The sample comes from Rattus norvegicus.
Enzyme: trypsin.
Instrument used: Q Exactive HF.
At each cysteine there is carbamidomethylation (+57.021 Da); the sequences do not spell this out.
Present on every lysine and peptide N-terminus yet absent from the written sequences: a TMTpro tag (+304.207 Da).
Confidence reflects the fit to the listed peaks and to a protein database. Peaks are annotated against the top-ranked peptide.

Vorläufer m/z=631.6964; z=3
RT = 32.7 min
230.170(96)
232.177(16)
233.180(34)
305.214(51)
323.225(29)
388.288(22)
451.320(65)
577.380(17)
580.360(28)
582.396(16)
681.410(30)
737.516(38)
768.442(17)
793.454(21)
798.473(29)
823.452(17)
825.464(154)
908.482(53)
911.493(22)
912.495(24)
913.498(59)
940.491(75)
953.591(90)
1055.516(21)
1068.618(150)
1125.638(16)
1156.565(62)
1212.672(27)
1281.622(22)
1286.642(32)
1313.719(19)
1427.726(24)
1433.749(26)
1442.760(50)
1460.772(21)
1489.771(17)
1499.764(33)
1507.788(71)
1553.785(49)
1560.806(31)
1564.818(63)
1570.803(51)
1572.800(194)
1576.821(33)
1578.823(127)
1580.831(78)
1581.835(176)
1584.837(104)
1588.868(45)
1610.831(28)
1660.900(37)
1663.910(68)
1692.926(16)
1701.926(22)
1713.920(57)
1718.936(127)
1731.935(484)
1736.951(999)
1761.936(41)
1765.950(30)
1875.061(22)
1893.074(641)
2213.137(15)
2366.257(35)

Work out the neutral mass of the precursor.
1892.067 Da. Working: subtract the proton mass 1.00728 from the m/z, then multiply by 3.

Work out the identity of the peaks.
[(451.320, "y1 +K"), (580.360, "y2 +E"), (681.410, "y3 +T"), (768.442, "y4 +S"), (825.464, "y5 +G"), (940.491, "y6 +D"), (1055.516, "y7 +D"), (1156.565, "y8 +T"), (737.516, "b1 +K"), (953.591, "b3 +TD"), (1068.618, "b4 +D"), (1125.638, "b5 +G"), (1212.672, "b6 +S"), (1313.719, "b7 +T"), (1442.760, "b8 +E"), (1893.074, "precursor"), (305.214, "cleaved tag")]

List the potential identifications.
* KTDDGSTEK 0.99

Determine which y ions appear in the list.
y1, y2, y3, y4, y5, y6, y7 and y8.

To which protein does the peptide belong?
Scaffold attachment factor B1 (Safb, O88453), residues 549 to 557.